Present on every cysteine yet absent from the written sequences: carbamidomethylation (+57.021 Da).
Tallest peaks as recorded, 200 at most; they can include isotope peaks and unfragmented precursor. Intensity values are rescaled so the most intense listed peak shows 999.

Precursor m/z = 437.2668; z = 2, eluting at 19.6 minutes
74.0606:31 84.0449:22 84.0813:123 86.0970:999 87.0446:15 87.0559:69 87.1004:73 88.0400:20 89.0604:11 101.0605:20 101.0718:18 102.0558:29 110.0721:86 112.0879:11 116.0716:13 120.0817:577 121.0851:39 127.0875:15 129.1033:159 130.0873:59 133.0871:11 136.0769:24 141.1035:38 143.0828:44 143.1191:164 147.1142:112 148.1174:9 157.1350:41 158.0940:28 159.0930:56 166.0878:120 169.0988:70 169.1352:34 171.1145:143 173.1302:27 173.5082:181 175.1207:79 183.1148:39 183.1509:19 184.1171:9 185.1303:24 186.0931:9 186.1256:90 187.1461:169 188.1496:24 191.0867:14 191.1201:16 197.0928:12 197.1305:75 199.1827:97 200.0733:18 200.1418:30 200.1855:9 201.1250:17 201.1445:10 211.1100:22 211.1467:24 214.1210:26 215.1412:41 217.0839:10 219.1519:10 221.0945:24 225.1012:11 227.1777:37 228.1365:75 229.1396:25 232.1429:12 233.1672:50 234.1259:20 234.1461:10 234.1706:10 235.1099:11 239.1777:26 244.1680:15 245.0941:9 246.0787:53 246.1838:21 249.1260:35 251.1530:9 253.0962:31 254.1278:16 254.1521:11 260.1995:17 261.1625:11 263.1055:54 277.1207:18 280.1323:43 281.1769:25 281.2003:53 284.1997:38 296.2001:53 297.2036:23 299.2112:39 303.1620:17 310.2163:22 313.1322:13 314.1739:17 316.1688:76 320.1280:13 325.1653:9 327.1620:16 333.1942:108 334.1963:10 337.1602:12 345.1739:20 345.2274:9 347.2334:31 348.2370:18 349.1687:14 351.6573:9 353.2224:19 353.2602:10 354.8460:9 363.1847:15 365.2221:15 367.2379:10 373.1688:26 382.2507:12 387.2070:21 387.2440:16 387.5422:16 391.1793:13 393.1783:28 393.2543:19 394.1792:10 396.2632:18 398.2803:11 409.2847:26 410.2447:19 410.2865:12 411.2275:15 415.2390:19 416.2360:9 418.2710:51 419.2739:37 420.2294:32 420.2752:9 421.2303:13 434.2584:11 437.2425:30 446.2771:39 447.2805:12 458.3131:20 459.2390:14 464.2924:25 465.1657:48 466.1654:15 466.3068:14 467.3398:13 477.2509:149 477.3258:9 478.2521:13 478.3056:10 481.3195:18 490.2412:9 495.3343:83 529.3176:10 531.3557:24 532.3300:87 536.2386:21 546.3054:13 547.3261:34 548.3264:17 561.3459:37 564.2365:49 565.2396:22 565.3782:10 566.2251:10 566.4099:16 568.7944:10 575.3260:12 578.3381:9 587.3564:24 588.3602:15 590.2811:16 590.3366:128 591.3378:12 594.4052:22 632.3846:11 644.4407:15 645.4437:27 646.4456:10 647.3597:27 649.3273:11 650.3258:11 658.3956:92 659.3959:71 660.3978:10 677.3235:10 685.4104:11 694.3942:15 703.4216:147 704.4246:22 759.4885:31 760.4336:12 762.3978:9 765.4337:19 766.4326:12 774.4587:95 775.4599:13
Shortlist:
1) VALLGSWK [almost certain]
Molecular formula: C42H68N10O10
Precursor mass error: +8.1 ppm
Explained intensity: 35%
Bonds covered: 7 of 7
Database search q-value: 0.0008
From protein: Phosphatidylserine decarboxylase proenzyme 1, mitochondrial (PSD1, P39006)
Location: 386-393
Species: Saccharomyces cerevisiae
Neutral mass: 872.519 Da
Order taken from the database: none
What each peak is: {"147.1142": "y1 +K", "333.1942": "y2 +W", "420.2294": "y3 +S", "477.2509": "y4 +G", "590.3366": "y5 +L", "703.4216": "y6 +L", "774.4587": "y7 +A", "171.1145": "b2 +VA", "284.1997": "b3 +L", "129.1033": "y1-H2O", "130.0873": "y1-NH3", "316.1688": "y2-NH3", "459.2390": "y4-H2O", "685.4104": "y6-H2O", "143.1191": "a2", "84.0813": "immonium K-NH3", "86.0970": "immonium L/I", "159.0930": "immonium W", "87.1004": "immonium L/I isotope", "148.1174": "y1 isotope", "334.1963": "y2 isotope", "421.2303": "y3 isotope", "478.2521": "y4 isotope", "591.3378": "y5 isotope", "704.4246": "y6 isotope", "775.4599": "y7 isotope"}

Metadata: The sample was prepared from Saccharomyces cerevisiae. Recorded for this sample: method: nano C18 LC, Orbitrap Fusion DDA, label-free. Digestion: trypsin. Fragmentation was done with HCD.